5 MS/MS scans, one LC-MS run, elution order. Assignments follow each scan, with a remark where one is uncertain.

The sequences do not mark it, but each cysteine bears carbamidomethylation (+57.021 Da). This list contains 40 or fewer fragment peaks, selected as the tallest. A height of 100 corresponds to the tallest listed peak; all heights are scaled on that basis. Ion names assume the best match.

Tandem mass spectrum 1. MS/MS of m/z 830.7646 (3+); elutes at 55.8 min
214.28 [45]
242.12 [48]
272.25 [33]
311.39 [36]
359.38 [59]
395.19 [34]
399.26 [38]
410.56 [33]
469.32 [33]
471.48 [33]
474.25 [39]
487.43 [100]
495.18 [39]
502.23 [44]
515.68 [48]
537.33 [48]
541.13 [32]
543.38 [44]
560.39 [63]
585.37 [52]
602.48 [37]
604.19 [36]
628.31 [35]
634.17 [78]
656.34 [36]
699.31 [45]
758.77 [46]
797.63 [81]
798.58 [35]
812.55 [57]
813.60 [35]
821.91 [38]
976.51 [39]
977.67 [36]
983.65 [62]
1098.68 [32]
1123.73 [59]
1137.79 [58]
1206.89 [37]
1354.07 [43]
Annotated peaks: 359.38 = y3 +PSR, 487.43 = y4 +K, 797.63 = y7 +PNV, 983.65 = y9 +GE, 1098.68 = y10 +N[Deamidated], 585.37 = y11++ +A, 634.17 = y12++ +P, 1137.79 = b10, 214.28 = a2, 798.58 = y7 M+1
Interpretation: IQM[Oxidation]LASHNLLSPAN[Deamidated]GEPNVKPSR (0.85) or another sequence or form (0.15)

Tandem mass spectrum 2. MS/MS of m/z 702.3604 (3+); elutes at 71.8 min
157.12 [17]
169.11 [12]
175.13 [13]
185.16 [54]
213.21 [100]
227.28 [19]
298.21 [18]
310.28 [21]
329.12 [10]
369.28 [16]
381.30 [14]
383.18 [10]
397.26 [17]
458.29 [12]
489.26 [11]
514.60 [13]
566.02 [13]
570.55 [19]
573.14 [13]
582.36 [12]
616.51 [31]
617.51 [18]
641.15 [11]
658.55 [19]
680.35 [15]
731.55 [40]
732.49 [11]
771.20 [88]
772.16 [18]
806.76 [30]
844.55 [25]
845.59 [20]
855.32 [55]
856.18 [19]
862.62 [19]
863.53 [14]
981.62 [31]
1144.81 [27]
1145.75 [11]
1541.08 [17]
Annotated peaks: 175.13 = y1 +R, 616.51 = y6, 731.55 = y7 +N[Deamidated], 844.55 = y8 +L, 981.62 = y9 +H, 1144.81 = y10 +Y, 573.14 = y10++, 1541.08 = y14, 771.20 = y14++, 514.60 = y14+++, 806.76 = y15++ +A, 855.32 = y16++ +P, 570.55 = y16+++, 641.15 = y18+++ +PD, 185.16 = b2 +LA, 397.26 = b4 +PD, 862.62 = b9, 369.28 = a4, 157.12 = y1-H2O or a2, 732.49 = y7 M+1, 1145.75 = y10 M+1
Interpretation: LAPDPAPEAVYHLN[Deamidated]GEAAIR (0.90)

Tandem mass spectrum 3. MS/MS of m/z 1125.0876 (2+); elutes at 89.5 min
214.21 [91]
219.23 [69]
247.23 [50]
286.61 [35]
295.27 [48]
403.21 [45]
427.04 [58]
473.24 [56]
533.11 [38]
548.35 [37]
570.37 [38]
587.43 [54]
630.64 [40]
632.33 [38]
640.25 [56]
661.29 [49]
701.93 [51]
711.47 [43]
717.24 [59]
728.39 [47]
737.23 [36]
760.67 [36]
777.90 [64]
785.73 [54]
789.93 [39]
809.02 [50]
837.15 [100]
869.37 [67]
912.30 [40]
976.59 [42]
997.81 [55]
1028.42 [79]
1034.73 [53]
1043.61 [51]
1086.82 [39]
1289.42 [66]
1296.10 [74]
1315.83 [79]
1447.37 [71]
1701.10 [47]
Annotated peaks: 1086.82 = y11, 1315.83 = y14 +ATG, 837.15 = y17++ +PM[Oxidation]L, 247.23 = b2 +VF, 219.23 = a2
Interpretation: VFLTDPM[Oxidation]LATGGSANAAIQNLK selected as M+1 (0.30) or another sequence or form (0.70)

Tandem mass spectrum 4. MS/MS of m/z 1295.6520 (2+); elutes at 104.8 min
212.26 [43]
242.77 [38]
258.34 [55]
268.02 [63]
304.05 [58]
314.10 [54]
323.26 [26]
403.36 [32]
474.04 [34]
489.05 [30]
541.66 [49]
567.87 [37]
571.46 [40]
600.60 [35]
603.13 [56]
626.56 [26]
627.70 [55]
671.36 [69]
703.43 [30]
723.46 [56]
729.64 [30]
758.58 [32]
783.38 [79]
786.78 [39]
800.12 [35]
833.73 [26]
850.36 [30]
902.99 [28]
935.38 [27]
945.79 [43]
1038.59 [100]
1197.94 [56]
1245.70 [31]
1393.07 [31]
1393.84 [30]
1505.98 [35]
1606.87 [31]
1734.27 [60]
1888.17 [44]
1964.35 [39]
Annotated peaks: 403.36 = y3 +VER, 1393.07 = y14, 1505.98 = y15 +L, 1245.70 = y25++, 729.64 = b7, 1197.94 = b12, 1888.17 = b20
Interpretation: VYPQGALAGQVLGM[Oxidation]LGDSGGLEGVER selected as M+1 (0.60) or another sequence or form (0.40)

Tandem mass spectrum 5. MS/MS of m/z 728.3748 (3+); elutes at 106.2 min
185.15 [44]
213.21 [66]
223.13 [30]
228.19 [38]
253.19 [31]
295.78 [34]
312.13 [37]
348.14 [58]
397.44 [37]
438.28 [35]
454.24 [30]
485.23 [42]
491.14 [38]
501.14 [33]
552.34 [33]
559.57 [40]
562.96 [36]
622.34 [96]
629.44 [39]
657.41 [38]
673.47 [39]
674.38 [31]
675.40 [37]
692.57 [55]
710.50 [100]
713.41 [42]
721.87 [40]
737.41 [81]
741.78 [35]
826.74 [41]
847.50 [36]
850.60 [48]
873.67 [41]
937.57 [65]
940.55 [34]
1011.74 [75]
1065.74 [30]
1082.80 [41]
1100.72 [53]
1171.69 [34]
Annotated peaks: 622.34 = y6, 737.41 = y7 +D, 850.60 = y8 +L, 937.57 = y9 +S, 1100.72 = y10 +Y, 1171.69 = y11 +A, 213.21 = b2 +VL, 485.23 = b5 +SGQ, 713.41 = b7 +DL, 826.74 = b8 +L, 940.55 = b9 +N, 1011.74 = b10 +A, 1082.80 = b11 +A, 228.19 = y2-H2O, 185.15 = a2
Interpretation: VLSGQDLLNAAYSLDGAM[Oxidation]TVK selected as M+1 (0.99)

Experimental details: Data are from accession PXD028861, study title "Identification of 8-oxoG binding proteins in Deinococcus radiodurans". The origin of the sample is Deinococcus radiodurans R1 = ATCC 13939 = DSM 20539. Experimental condition: strain: R1 (ATCC 13939); material: whole-cell lysate; genotype: wild type; treatment: 8-oxoG-modified RNA bait; medium: TGY; time: harvested at OD600 0.8; extract: RNA affinity pull-down eluate. Proteins were proteolysed with trypsin. Fragmentation by HCD. Fragment m/z values are accurate only to about 0.5.